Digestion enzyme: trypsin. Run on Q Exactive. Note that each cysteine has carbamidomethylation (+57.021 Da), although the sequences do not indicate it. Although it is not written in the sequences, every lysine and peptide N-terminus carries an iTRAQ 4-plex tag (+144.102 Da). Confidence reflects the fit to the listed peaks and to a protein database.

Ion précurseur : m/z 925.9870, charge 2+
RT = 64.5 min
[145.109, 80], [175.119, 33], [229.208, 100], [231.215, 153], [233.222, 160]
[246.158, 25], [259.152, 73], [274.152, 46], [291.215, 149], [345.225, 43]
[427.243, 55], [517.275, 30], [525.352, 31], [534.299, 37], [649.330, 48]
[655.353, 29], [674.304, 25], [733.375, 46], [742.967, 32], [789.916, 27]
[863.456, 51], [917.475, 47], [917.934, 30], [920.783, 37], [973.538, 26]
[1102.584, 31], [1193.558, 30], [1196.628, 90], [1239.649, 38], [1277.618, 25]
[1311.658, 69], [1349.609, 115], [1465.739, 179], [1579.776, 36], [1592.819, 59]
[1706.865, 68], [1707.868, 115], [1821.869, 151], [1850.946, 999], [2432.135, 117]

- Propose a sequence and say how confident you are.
  NPALN(deam)GYITIDQDK (99%)

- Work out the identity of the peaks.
  145.109 is intact tag, 259.152 is b(1)+, 291.215 is y(1)+, 427.243 is b(3)+, 517.275 is y(3)-NH3+, 534.299 is y(3)+, 649.330 is y(4)+, 655.353 is b(5)+, 863.456 is y(6)+, 917.475 is precursor-NH3++, 1196.628 is y(9)+, 1311.658 is y(10)+, 1592.819 is y(13)+

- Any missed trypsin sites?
  Zero missed sites.

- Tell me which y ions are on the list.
  y1, y3, y4, y6, y9, y10 and y13.